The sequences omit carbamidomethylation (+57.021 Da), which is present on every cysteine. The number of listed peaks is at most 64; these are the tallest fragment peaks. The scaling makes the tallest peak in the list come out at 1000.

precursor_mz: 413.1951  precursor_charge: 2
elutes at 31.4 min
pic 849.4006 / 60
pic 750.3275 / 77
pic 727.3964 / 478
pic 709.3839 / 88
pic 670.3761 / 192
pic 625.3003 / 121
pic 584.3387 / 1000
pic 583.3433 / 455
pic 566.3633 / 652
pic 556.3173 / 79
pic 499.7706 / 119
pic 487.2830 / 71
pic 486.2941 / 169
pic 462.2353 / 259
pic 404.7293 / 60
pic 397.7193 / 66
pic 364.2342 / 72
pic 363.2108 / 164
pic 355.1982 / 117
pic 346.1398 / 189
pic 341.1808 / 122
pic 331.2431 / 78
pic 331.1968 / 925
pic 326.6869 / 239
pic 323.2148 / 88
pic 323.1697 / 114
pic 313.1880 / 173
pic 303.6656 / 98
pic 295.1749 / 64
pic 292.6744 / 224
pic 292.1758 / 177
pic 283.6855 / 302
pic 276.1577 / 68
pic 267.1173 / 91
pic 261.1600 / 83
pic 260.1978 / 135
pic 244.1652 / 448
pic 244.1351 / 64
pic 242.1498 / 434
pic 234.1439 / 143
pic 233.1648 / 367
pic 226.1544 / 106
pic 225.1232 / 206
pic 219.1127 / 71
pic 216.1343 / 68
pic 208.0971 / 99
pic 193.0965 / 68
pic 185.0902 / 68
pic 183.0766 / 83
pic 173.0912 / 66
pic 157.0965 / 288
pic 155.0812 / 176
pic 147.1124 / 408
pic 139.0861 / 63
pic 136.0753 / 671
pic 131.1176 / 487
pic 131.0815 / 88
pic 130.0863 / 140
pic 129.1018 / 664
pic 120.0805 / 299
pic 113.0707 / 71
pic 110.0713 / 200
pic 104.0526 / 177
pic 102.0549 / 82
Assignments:
- y1, 147.1124
- y2, 234.1439
- y3, 331.1968
- y4, 462.2353
- y5, 625.3003
- y1-H2O, 129.1018
- y1-NH3, 130.0863
- y2-H2O, 216.1343
- y3-H2O, 313.1880
- b2-H2O, 183.0766
- b3-H2O, 346.1398
- a1, 102.0549
- a2, 173.0912
- M immonium, 104.0526
- Y immonium, 136.0753
Putative peptide: EAYMPSK
How sure: 0.99
Modifications: none | Monoisotopic mass: 824.3738 Da | Precursor error: +2.2 ppm | Intensity explained: 31% | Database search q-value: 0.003 | Protein: Coronin (Coro1b, G3I3Z5) | Protein positions: 394-400 | Taxon: Cricetulus griseus | Order not fixed by the main ion series: E1-A2
Probable co-eluting peptide: VGSPPLEK (2+), giving b2 157.0965, b4 341.1808, y4 486.2941, y5 583.3433, y6 670.3761, y7 727.3964

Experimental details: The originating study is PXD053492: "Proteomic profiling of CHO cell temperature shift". This one is from Cricetulus griseus. Recorded for this sample: strain: CHO-K1 (monoclonal antibody producing); material: cells; medium: SFM-II; treatment: temperature shift to 31 °C. The digesting enzyme was trypsin. The peptide ions were fragmented by HCD; the mass spectrometer was Orbitrap Eclipse.